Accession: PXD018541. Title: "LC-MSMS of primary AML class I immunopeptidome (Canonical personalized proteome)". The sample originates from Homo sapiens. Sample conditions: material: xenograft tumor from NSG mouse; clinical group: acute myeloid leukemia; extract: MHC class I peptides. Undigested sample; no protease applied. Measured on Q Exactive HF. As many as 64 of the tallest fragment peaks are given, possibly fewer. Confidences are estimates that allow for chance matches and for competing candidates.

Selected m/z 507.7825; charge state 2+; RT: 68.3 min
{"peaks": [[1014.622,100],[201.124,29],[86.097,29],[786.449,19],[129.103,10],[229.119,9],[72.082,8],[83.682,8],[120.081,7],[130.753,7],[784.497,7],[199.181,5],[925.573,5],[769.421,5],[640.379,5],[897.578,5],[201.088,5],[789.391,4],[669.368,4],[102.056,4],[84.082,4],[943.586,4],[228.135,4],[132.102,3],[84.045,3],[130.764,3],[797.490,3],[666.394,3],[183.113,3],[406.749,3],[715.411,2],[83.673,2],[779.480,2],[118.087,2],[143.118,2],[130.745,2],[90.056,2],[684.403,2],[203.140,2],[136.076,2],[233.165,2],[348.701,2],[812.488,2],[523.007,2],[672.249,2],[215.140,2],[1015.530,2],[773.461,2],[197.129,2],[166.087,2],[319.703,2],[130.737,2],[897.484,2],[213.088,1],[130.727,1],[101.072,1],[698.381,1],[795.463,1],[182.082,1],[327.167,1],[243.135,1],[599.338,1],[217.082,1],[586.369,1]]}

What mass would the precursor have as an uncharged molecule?
Using (m/z − 1.00728) × 2, the mass is 1013.550 Da.

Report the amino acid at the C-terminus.
Residue: valine (V).

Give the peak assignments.
118.087 (y1 +V) | 586.369 (y5) | 715.411 (y6 +E) | 786.449 (y7 +A) | 229.119 (b2 +DI) | 698.381 (b6) | 769.421 (b7 +A) | 897.484 (b8 +Q) | 228.135 (y2-H2O) | 201.124 (a2) | 72.082 (V immonium) | 84.045 (E-H2O immonium) | 86.097 (L/I immonium) | 101.072 (Q immonium) | 102.056 (E immonium)

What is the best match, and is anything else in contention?
* DIAERIAQV 99%